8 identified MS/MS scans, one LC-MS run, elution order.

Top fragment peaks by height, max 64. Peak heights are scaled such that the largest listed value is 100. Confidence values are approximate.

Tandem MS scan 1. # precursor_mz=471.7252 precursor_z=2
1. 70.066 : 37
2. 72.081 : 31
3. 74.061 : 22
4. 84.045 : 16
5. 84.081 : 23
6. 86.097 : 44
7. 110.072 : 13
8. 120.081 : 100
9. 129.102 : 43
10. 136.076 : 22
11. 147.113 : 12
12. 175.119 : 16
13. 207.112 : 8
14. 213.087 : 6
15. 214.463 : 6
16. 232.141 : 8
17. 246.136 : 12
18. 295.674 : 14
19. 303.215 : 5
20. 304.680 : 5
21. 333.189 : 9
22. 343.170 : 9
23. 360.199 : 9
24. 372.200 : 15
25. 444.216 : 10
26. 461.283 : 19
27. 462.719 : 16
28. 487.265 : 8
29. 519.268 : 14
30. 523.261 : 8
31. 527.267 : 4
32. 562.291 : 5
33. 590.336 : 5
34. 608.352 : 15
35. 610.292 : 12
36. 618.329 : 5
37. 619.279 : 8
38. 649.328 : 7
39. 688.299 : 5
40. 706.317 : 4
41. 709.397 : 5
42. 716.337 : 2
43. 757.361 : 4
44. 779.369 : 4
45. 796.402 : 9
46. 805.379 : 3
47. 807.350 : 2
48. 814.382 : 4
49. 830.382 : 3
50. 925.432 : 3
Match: QGFSYQGR, 99%
Chemical formula: C41H59N13O13 | Calculated monoisotopic mass: 941.4355 Da | Bond coverage: 7 of 7 | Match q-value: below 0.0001
Peak assignments:
m/z 175.119: y1 +R
m/z 232.141: y2 +G
m/z 360.199: y3 +Q
m/z 523.261: y4 +Y
m/z 610.292: y5 +S
m/z 757.361: y6 +F
m/z 814.382: y7 +G
m/z 343.170: y3-17
m/z 462.719: precursor-18^2+
m/z 84.045: imm. Q-17
m/z 120.081: imm. F
m/z 136.076: imm. Y
Likely interfering peptide: TNRFVPDKEFSGSDRK (4+), giving y1 147.113, y2 303.215, b3 372.200, b4 519.268, y5 562.291, y6 649.328, y8 925.432

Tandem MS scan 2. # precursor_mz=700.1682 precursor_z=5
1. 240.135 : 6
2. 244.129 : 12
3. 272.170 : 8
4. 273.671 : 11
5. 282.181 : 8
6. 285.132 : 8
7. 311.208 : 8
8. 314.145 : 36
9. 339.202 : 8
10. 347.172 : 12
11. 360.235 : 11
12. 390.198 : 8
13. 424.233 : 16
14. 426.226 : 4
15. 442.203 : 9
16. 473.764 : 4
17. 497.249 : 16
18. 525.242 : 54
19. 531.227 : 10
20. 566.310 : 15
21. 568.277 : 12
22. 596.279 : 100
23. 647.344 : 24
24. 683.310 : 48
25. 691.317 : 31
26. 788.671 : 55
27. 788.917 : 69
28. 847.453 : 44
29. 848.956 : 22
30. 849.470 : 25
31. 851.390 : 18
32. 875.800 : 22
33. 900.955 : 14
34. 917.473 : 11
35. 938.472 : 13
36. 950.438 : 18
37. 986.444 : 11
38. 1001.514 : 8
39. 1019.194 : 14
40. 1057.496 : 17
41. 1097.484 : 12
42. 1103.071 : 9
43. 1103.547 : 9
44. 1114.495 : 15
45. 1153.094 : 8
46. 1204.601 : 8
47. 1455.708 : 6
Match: MSKPGAISTPVKHVDDHPPKAVEEVTVEKNEK, 90%
Chemical formula: C152H250N42O50S | Calculated monoisotopic mass: 3495.8032 Da | Bond coverage: 8 of 31 | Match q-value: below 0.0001
Peak assignments:
m/z 390.198: y3 +NEK
m/z 647.344: y5 +EK
m/z 847.453: y7 +TV
m/z 424.233: y7^2+
m/z 473.764: y8^2+ +V
m/z 1204.601: y10 +EE
m/z 848.956: y15^2+
m/z 566.310: y15^3+
m/z 917.473: y16^2+ +H
m/z 347.172: b3 +MSK
m/z 900.955: b17^2+

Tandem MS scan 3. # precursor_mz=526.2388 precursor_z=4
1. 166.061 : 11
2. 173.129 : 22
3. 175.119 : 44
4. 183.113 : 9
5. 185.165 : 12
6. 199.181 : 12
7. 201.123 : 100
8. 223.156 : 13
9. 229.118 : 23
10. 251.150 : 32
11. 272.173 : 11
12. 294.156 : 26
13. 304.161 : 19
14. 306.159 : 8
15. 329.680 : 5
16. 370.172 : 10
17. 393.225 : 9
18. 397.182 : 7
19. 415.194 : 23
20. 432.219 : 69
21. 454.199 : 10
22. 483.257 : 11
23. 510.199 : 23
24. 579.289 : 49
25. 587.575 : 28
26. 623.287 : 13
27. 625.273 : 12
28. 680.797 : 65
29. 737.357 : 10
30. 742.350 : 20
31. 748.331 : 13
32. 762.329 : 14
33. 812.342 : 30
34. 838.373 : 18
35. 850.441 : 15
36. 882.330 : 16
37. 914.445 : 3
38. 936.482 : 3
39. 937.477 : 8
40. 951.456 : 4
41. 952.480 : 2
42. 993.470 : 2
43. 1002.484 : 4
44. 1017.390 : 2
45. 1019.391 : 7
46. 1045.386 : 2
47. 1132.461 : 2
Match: DLLHNEDRHDDYFQER, 99%
Chemical formula: C89H128N28O32 | Calculated monoisotopic mass: 2100.9249 Da | Bond coverage: 9 of 15 | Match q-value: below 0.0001
Peak assignments:
m/z 175.119: y1 +R
m/z 304.161: y2 +E
m/z 432.219: y3 +Q
m/z 579.289: y4 +F
m/z 742.350: y5 +Y
m/z 812.342: y12^2+
m/z 625.273: y14^3+ +LH
m/z 229.118: b2 +DL
m/z 993.470: b8
m/z 623.287: b10^2+ +HD
m/z 680.797: b11^2+ +D
m/z 454.199: b11^3+
m/z 762.329: b12^2+ +Y
m/z 415.194: y3-17
m/z 201.123: a2
m/z 223.156: int LH-28
m/z 251.150: int LH

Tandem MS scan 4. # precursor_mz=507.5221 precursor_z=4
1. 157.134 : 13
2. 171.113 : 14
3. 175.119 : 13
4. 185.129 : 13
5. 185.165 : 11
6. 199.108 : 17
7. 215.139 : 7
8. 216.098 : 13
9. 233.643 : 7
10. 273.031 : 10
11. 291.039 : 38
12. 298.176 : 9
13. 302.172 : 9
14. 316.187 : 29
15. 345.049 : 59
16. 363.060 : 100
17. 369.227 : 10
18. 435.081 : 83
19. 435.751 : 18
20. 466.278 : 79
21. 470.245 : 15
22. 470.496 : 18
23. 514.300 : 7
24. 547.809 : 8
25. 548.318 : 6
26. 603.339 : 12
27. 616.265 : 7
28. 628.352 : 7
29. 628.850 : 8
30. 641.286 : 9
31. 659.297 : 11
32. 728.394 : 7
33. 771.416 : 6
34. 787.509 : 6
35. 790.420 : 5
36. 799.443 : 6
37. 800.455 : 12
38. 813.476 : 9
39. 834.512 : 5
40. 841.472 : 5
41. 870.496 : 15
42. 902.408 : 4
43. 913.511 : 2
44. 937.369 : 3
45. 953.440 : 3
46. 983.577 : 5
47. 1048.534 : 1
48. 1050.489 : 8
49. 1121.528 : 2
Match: LASQGDSIGSQLGPIHPPPR, 99%
Chemical formula: C88H143N27O28 | Calculated monoisotopic mass: 2026.0596 Da | Bond coverage: 10 of 19 | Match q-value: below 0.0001
Peak assignments:
m/z 175.119: y1 +R
m/z 369.227: y3 +PP
m/z 466.278: y4 +P
m/z 233.643: y4^2+
m/z 603.339: y5 +H
m/z 302.172: y5^2+
m/z 813.476: y7 +PI
m/z 870.496: y8 +G
m/z 435.751: y8^2+
m/z 983.577: y9 +L
m/z 628.352: y12^2+ +GSQ
m/z 185.129: b2 +LA
m/z 659.297: b7
m/z 547.809: y10-17^2+
m/z 641.286: b7-18
m/z 157.134: a2
m/z 628.850: y12^2+ M+1

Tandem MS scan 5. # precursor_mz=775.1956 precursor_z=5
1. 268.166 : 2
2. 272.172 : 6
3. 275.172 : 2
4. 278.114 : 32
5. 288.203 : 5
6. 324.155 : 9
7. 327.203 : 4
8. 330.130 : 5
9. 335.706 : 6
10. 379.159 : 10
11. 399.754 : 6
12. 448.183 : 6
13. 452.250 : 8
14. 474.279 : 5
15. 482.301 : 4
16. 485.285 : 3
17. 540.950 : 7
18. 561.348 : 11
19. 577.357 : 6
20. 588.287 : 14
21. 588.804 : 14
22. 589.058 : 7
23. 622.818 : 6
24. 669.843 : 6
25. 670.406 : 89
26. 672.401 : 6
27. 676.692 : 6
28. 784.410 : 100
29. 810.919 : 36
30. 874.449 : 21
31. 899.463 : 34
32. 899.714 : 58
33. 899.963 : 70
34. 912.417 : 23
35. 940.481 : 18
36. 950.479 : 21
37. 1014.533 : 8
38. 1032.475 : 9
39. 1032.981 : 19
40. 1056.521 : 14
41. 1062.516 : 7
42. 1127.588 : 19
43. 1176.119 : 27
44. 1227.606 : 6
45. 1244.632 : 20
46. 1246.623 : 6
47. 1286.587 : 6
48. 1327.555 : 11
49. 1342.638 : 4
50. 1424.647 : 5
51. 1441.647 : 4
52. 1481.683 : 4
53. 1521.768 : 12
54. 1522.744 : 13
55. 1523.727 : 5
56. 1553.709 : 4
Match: NYTSIKEKEAEEVPPEKTEEEEEELLKPVWIR, 90%
Chemical formula: C172H271N41O60 | Calculated monoisotopic mass: 3870.9415 Da | Bond coverage: 13 of 31 | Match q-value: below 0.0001
Peak assignments:
m/z 288.203: y2 +IR
m/z 474.279: y3 +W
m/z 670.406: y5 +PV
m/z 335.706: y5^2+
m/z 399.754: y6^2+ +K
m/z 577.357: y9^2+ +ELL
m/z 899.963: y14^2+
m/z 950.479: y15^2+ +T
m/z 1014.533: y16^2+ +K
m/z 676.692: y16^3+
m/z 1127.588: y18^2+ +PE
m/z 1176.119: y19^2+ +P
m/z 784.410: y19^3+
m/z 278.114: b2 +NY
m/z 379.159: b3 +T
m/z 1424.647: b24^2+
m/z 448.183: b4-18
m/z 1286.587: b22-18^2+
m/z 324.155: int PPE
m/z 330.130: int EAE
m/z 452.250: int PPEK

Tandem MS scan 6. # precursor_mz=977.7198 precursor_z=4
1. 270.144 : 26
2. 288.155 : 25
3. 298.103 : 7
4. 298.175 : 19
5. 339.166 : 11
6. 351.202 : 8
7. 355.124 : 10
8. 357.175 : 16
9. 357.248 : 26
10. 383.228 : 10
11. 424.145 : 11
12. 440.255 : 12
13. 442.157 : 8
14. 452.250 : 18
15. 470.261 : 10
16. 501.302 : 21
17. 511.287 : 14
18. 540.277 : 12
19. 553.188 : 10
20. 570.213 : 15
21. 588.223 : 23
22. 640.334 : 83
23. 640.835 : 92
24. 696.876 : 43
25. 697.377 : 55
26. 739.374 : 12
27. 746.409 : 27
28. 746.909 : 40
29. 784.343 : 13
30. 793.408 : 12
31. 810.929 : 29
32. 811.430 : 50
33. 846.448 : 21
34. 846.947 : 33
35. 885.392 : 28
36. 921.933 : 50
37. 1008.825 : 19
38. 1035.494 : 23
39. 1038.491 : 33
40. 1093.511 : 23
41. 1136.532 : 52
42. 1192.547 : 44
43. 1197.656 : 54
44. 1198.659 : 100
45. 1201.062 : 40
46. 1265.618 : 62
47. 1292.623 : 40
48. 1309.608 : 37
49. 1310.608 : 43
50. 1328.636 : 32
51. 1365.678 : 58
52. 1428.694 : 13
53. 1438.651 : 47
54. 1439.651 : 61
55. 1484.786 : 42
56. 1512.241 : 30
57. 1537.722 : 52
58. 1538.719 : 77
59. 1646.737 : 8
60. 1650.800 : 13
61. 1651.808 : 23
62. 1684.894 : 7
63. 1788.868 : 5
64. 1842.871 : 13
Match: QDAGSEPVTPASLAALQSDVQPVGHDYVEEVRNDEGK, 90%
Chemical formula: C165H259N47O63 | Calculated monoisotopic mass: 3906.8508 Da | Bond coverage: 9 of 36 | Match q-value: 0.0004
Peak assignments:
m/z 1646.737: y14
m/z 1842.871: y16 +PV
m/z 921.933: y16^2+
m/z 1035.494: y18^2+ +VQ
m/z 1136.532: y20^2+ +SD
m/z 1292.623: y23^2+ +ALQ
m/z 1512.241: y28^2+
m/z 588.223: b6
m/z 784.343: b8 +PV
m/z 885.392: b9 +T
m/z 1192.547: b34^3+
m/z 1651.808: y31-18^2+
m/z 1788.868: y34-17^2+
m/z 298.103: b3-17
m/z 355.124: b4-17
m/z 442.157: b5-17
m/z 570.213: b6-18
m/z 1537.722: b30-17^2+
m/z 270.144: int TPA
m/z 298.175: int PVT
m/z 357.175: int TPAS
m/z 511.287: int PASLAA

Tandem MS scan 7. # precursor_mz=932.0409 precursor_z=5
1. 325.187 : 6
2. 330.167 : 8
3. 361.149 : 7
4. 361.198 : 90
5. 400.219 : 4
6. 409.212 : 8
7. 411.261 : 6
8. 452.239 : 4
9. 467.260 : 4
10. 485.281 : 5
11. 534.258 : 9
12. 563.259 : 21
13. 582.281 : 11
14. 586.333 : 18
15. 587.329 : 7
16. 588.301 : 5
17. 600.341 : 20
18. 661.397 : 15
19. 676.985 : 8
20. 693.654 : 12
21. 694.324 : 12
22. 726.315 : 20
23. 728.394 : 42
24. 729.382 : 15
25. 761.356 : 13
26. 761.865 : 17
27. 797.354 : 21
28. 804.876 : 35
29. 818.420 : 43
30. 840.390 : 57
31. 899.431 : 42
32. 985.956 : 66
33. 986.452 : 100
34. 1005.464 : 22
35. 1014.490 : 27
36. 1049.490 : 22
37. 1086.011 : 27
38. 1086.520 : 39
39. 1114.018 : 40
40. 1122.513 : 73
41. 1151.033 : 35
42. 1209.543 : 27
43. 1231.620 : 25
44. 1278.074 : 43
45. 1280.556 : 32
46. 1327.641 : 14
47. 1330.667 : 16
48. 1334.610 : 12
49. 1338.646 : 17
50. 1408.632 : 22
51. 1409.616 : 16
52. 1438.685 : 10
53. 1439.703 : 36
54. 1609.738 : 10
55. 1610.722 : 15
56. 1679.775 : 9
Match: SPILLHPHWDQDTEQETSELESLYQASLQASSHTAYSDWR, 90%
Chemical formula: C204H299N55O71 | Calculated monoisotopic mass: 4655.1477 Da | Bond coverage: 18 of 39 | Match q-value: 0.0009
Peak assignments:
m/z 361.198: y2 +WR
m/z 563.259: y4 +SD
m/z 726.315: y5 +Y
m/z 797.354: y6 +A
m/z 1122.513: y9 +SHT
m/z 1209.543: y10 +S
m/z 1280.556: y11 +A
m/z 1408.632: y12 +Q
m/z 761.356: y13^2+ +L
m/z 804.876: y14^2+ +S
m/z 1679.775: y15 +A
m/z 840.390: y15^2+
m/z 985.956: y17^2+ +YQ
m/z 1086.011: y19^2+ +SL
m/z 411.261: b4
m/z 661.397: b6 +LH
m/z 1439.703: b12
m/z 899.431: b15^2+ +TEQ
m/z 1014.490: b17^2+ +ET
m/z 761.865: b13-18^2+
m/z 1005.464: b17-18^2+
m/z 1049.490: b18-17^2+
m/z 1114.018: b19-17^2+
m/z 1278.074: b22-18^2+
m/z 1334.610: b23-18^2+
m/z 330.167: int SEL
m/z 400.219: int QASL
m/z 986.452: y17^2+ M+1
m/z 1086.520: y19^2+ M+1

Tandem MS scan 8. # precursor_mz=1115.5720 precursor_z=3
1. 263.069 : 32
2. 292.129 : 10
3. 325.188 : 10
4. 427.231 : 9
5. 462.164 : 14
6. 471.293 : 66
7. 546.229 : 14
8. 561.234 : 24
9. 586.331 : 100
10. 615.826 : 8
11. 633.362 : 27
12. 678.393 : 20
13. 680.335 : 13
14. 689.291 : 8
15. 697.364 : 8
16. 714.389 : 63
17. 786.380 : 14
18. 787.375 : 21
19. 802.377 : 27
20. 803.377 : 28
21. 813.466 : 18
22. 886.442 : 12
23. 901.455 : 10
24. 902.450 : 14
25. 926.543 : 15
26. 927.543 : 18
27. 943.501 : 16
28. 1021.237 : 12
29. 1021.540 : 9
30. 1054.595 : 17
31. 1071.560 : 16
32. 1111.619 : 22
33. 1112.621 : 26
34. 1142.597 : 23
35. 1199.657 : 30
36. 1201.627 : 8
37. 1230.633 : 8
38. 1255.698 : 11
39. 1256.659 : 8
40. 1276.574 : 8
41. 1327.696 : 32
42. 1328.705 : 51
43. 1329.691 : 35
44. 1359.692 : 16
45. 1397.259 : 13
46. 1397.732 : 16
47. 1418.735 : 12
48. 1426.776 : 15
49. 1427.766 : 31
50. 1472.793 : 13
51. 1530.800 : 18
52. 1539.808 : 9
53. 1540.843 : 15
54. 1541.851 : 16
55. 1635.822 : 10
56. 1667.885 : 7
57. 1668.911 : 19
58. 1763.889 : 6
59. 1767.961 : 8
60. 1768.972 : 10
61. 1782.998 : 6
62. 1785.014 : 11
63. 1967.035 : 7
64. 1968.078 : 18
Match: HLGLGSLPSPAEAELYQYYLAQNMNLPNLK, 90%
Chemical formula: C152H234N38O45S | Calculated monoisotopic mass: 3343.6911 Da | Bond coverage: 12 of 29 | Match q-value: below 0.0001
Peak assignments:
m/z 471.293: y4
m/z 943.501: y8
m/z 1071.560: y9 +Q
m/z 1142.597: y10 +A
m/z 1255.698: y11 +L
m/z 1418.735: y12 +Y
m/z 678.393: b7
m/z 1230.633: b13
m/z 615.826: b13^2+
m/z 1359.692: b14 +E
m/z 1472.793: b15 +L
m/z 1635.822: b16 +Y
m/z 1763.889: b17 +Q

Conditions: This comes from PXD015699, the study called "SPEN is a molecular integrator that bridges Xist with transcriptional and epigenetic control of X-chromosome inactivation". Species: Mus musculus. Sample details: material: nuclear extract; extract: GFP-trap immunoprecipitate. Peptides were produced with trypsin as the protease. Spectra from Q Exactive HF-X, fragmentation method HCD.